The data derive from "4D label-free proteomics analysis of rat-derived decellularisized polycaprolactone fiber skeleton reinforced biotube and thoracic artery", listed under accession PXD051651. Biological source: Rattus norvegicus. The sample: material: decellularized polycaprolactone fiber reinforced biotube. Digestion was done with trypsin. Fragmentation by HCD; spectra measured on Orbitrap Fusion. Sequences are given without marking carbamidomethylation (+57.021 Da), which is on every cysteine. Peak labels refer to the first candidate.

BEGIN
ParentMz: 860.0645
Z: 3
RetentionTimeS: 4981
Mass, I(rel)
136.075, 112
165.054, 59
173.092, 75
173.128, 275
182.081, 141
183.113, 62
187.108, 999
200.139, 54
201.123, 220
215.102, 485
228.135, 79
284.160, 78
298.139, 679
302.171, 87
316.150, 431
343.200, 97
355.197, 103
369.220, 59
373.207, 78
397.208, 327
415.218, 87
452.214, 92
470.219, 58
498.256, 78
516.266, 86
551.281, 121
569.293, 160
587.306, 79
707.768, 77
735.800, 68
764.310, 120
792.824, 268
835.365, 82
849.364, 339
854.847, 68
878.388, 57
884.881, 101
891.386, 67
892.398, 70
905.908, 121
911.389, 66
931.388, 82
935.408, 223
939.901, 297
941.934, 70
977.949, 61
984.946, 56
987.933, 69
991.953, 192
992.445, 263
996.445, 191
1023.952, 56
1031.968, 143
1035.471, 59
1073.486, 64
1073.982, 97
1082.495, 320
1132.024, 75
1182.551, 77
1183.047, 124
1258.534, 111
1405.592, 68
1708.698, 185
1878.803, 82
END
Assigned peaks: [(182.081, "y1"), (891.386, "y7"), (992.445, "y8"), (1258.534, "y10"), (1405.592, "y11"), (1708.698, "y14"), (854.847, "y14^2"), (911.389, "y15^2"), (1878.803, "y16"), (939.901, "y16^2"), (996.445, "y17^2"), (1031.968, "y18^2"), (1082.495, "y19^2"), (1132.024, "y20^2"), (1182.551, "y21^2"), (215.102, "b2"), (316.150, "b3"), (415.218, "b4"), (516.266, "b5"), (587.306, "b6"), (931.388, "y16-17^2"), (987.933, "y17-17^2"), (1073.486, "y19-18^2"), (1073.982, "y19-17^2"), (298.139, "b3-18"), (397.208, "b4-18"), (498.256, "b5-18"), (569.293, "b6-18"), (187.108, "a2"), (173.092, "internal TA"), (173.128, "internal VT-28"), (183.113, "internal VT-18"), (200.139, "internal NL-28"), (201.123, "internal VT"), (228.135, "internal NL"), (284.160, "internal TVT-18"), (302.171, "internal TVT"), (343.200, "internal TAIG"), (373.207, "internal TVTA"), (136.075, "imm(Y)"), (1183.047, "y21^2 13C")]
Call: DVTVTAIGIGDMFHETHESENLY
Certainty: 0.99
Other candidates: nothing close
Mods: none
Chemical formula: C112H168N28O40S
Calculated monoisotopic mass: 2577.1693 Da
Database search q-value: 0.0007
Neutral mass: 2577.172 Da
Cleavage: one end was not made by the enzyme